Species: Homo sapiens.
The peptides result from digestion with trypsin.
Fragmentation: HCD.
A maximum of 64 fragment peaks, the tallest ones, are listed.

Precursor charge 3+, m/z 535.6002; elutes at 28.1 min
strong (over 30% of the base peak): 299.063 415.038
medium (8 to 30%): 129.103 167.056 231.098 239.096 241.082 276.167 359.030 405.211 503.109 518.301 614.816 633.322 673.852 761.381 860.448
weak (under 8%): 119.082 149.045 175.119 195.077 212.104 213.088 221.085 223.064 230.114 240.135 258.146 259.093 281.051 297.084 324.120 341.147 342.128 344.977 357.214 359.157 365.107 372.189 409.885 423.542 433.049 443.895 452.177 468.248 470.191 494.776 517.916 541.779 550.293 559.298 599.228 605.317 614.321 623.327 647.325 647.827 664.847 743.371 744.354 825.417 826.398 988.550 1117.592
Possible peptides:
- EETQQ(+0.98)KVQDLETR - 99%
Elemental formula: C65H109N19O28
Monoisotopic mass: 1603.7689 Da
Backbone bonds with an ion: 10 of 12
Protein: Homer protein homolog 3 (HOMER3, Q9NSC5)
Species: Homo sapiens
Order taken from the database: D9-L10
Assigned peaks:
* 633.322 = y5
* 761.381 = y6
* 276.167 = y2
* 673.852 = y11^2
* 614.816 = y10-NH3^2
* 860.448 = y7
* 405.211 = y3
* 241.082 = b2-H2O
* 231.098 = a2
* 494.776 = y8^2
* 559.298 = y9^2
* 230.114 = int TQ
* 614.321 = y10-H2O^2
* 744.354 = y6-NH3
* 550.293 = y9-H2O^2
* 342.128 = b3-H2O
* 259.093 = b2
* 599.228 = b5-H2O
* 341.147 = int ETQ-H2O
* 826.398 = b7-H2O
* 359.157 = int ETQ
* 1117.592 = y9
* 175.119 = y1
* 623.327 = y10^2
* 988.550 = y8
* 372.189 = y6-H2O^2
* 258.146 = int Q(+0.98)K
* 212.104 = int TQ-H2O
* 470.191 = b4-H2O
* 664.847 = y11-H2O^2
* 357.214 = int Q(+0.98)KV
* 743.371 = y6-H2O